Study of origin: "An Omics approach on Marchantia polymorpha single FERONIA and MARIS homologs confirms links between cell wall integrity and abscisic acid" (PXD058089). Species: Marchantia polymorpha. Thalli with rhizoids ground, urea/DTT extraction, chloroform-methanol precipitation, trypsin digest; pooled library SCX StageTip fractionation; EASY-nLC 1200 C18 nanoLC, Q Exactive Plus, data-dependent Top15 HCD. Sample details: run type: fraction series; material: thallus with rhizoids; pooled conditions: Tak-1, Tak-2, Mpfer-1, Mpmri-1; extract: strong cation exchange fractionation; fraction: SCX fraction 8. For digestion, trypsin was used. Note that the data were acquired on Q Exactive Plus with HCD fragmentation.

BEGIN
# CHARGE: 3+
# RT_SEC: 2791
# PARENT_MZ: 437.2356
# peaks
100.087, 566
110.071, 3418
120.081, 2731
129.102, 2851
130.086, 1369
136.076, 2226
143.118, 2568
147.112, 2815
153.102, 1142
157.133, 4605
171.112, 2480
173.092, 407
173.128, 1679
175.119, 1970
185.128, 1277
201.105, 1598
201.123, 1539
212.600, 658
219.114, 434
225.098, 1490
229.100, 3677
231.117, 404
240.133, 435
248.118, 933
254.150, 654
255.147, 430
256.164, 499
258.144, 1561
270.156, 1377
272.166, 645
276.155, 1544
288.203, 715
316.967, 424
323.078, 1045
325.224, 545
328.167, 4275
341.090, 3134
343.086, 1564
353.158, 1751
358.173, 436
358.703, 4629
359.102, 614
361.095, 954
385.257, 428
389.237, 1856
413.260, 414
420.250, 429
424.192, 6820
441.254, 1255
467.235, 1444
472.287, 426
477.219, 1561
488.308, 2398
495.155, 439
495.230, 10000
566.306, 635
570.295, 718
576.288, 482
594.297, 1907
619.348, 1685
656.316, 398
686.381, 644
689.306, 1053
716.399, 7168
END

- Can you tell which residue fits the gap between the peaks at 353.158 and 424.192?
  Spacing 71.034 -> alanine (A), residue mass 71.037.

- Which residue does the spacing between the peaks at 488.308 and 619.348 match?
  The step is 131.040; methionine (M) has residue mass 131.040 and matches it.

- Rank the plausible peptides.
    HSQAAVPMVIEK (prob. 0.99)

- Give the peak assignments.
  imm(H) at 110.071; y1-H2O at 129.102; y1-NH3 at 130.086; internal-AV-CO at 143.118; y1 at 147.112; internal-AV at 171.112; internal-PM-CO at 201.105; b4(2+) at 212.600; b2 at 225.098; internal-PM at 229.100; internal-MV at 231.117; b5(2+) at 248.118; y2-H2O at 258.144; y2 at 276.155; internal-VPM at 328.167; b3 at 353.158; internal-SQAA at 358.173; y6(2+) at 358.703; y3 at 389.237; b4 at 424.192; internal-PMVI at 441.254; a5 at 467.235; b5-H2O at 477.219; y4 at 488.308; b5 at 495.230; a6 at 566.306; internal-PMVIE at 570.295; b6-H2O at 576.288; b6 at 594.297; y5 at 619.348; y6 at 716.399

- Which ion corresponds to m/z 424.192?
  The peak at m/z 424.192 is assigned to b4, which represents the first 4 residues (HSQA), charge 1+.

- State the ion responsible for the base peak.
  Identity of m/z 495.230: b5 - the first 5 residues (HSQAA), charge 1+.